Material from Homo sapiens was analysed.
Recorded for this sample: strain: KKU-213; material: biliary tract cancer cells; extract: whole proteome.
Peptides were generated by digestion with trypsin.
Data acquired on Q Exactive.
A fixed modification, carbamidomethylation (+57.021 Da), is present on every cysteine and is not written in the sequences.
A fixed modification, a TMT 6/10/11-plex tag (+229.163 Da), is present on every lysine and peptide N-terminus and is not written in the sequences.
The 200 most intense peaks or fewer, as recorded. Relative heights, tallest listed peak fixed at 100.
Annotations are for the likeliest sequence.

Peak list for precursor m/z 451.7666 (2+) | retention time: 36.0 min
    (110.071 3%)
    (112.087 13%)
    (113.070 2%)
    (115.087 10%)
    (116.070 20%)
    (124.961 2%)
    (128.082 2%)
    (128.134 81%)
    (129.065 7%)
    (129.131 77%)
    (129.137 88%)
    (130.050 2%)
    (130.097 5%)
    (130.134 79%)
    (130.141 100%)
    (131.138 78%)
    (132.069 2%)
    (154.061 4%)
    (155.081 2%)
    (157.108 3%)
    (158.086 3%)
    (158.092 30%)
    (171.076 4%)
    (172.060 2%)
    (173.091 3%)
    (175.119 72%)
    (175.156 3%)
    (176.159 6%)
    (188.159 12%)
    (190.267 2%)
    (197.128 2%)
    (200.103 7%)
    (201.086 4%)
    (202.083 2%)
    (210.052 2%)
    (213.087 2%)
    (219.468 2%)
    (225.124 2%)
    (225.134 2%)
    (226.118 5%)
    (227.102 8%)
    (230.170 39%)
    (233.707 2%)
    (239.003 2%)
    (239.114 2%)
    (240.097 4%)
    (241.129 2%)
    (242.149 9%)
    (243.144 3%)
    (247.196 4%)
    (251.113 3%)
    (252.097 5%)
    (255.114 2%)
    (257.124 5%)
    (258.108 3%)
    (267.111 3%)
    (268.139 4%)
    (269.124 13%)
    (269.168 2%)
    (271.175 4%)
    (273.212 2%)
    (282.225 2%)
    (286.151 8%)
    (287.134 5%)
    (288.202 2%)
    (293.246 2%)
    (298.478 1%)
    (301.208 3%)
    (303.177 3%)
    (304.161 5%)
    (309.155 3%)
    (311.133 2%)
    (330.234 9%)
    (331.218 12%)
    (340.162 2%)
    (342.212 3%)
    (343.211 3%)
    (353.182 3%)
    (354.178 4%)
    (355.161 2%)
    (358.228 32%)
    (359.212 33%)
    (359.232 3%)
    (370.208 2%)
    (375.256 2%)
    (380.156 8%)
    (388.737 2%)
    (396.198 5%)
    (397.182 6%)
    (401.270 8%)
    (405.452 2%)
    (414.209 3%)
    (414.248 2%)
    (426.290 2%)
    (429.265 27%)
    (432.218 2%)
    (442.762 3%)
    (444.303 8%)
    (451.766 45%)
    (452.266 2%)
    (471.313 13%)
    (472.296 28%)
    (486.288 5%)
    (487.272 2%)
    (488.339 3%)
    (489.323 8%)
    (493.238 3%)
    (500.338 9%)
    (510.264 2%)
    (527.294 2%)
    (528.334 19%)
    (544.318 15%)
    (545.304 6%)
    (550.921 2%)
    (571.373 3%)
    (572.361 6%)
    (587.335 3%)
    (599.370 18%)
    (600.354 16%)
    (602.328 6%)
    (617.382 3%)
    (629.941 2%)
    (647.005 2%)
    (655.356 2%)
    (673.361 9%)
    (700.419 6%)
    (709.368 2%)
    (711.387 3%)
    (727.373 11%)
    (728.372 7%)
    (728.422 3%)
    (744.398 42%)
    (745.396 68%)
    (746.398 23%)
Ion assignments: 175.12 (y1 +R) | 304.16 (y2 +E) | 545.30 (y5 +AVA) | 602.33 (y6 +G) | 301.21 (b1 +A) | 358.23 (b2 +G) | 429.27 (b3 +A) | 528.33 (b4 +V) | 599.37 (b5 +A) | 157.11 (y1-H2O) | 158.09 (y1-NH3) | 286.15 (y2-H2O) | 287.13 (y2-NH3) | 527.29 (y5-H2O) | 273.21 (a1) | 330.23 (a2) | 401.27 (a3) | 500.34 (a4) | 571.37 (a5) | 442.76 (precursor-H2O^2+) | 451.77 (precursor^2+) | 242.15 (AVA internal) | 112.09 (immonium R-NH3) | 230.17 (cleaved tag) | 128.13 (reporter ion) | 129.13 (reporter ion) | 129.14 (reporter ion) | 130.13 (reporter ion) | 130.14 (reporter ion) | 131.14 (reporter ion) | 359.23 (b2 isotope) | 452.27 (precursor^2+ isotope)
Candidate sequences: {"AGAVAER": "probable"}
Formula: C35[13C]4H68N11[15N]O12
Monoisotopic mass: 901.5184 Da
Error: +0.3 ppm
Backbone bonds with an ion: 6 of 6
Protein match: Beta-hexosaminidase subunit alpha (HEXA, P06865)
Protein positions: 477-483
Measured neutral mass: 901.519 Da
Order taken from the database: none